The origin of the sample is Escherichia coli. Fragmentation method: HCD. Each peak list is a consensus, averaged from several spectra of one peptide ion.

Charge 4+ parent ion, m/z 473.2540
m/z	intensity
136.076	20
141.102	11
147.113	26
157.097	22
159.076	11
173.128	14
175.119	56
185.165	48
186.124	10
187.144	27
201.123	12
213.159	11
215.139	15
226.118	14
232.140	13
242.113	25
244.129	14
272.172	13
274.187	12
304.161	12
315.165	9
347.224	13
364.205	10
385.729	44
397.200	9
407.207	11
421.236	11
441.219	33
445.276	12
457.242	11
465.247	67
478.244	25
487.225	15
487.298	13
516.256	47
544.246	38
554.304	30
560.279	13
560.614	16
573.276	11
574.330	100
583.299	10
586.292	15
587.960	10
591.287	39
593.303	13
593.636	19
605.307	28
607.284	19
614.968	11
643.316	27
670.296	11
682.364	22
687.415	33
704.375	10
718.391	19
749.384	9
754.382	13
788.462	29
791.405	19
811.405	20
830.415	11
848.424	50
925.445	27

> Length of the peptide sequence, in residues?
Length: 16 residues.

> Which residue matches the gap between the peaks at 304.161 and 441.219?
Delta = 137.058; match: histidine (H) (residue mass 137.059).

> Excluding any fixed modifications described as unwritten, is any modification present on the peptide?
No, there is none to report.

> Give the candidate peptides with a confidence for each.
IVNRTNGPLNEQLHER [0.99]

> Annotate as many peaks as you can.
  175.119 y1
  185.165 a2
  213.159 b2
  304.161 y2
  397.200 y6-H2O++
  441.219 y3
  554.304 y4
  682.364 y5
  811.405 y6
  830.415 y14-H2O++
  925.445 y7

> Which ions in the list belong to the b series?
b2.

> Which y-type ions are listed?
y1, y2, y3, y4, y5, y6 and y7.

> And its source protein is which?
Disulfide-bond oxidoreductase YghU (yghU, Q46845), residues 257 to 272.